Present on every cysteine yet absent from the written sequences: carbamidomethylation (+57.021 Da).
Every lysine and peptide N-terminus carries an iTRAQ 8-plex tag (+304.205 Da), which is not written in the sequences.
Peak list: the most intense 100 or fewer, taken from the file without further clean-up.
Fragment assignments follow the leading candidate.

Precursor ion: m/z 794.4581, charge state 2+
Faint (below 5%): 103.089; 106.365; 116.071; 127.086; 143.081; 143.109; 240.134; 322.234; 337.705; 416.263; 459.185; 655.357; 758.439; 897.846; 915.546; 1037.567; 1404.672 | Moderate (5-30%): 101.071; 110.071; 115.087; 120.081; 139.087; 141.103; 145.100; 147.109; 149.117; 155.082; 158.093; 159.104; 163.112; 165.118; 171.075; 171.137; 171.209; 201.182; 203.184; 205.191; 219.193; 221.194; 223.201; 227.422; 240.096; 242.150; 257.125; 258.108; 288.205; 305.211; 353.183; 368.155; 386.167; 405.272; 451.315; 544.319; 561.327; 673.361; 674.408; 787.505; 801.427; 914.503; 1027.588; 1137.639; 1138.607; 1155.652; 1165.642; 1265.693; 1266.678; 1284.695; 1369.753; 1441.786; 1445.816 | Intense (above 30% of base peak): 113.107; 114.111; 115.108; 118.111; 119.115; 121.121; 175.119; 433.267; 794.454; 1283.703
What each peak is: 113.11 reporter ion | 121.12 reporter ion | 118.11 reporter ion | 119.12 reporter ion | 114.11 reporter ion | 115.11 reporter ion | 1283.70 b8-NH3 | 175.12 y1 | 794.45 precursor 2+ | 433.27 b1 | 1027.59 y8 | 561.33 b2 | 1155.65 y9 | 914.50 y7 | 544.32 y4 | 101.07 immonium Q | 674.41 b3 | 305.21 cleaved tag | 673.36 y5 | 787.51 b4 | 158.09 y1-NH3 | 1138.61 y9-NH3 | 258.11 int(QE) | 368.16 int(QEQ-H2O) | 1137.64 y9-H2O | 801.43 y6 | 386.17 int(QEQ) | 242.15 int(QL) | 257.13 int(QQ) | 240.10 int(QE-H2O) | 405.27 a1 | 288.21 y2 | 416.26 y3 | 655.36 y5-H2O | 915.55 b5
Top candidate: QQLLQEQQLR
Estimated confidence: 0.99
Elemental formula: C61[13C]7H118N21[15N]O21
Theoretical neutral mass: 1586.9047 Da
Precursor error: -1.9 ppm
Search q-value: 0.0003
Stretches of unproven order: none

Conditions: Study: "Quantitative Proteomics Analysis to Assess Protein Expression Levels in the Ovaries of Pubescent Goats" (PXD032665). The sample under study is from Capra hircus. Conditions of this sample: strain: Anhui white goat; material: ovary; itraq mix: prepubertal and pubertal ovaries. Protein digestion was performed with trypsin. Run on Q Exactive HF.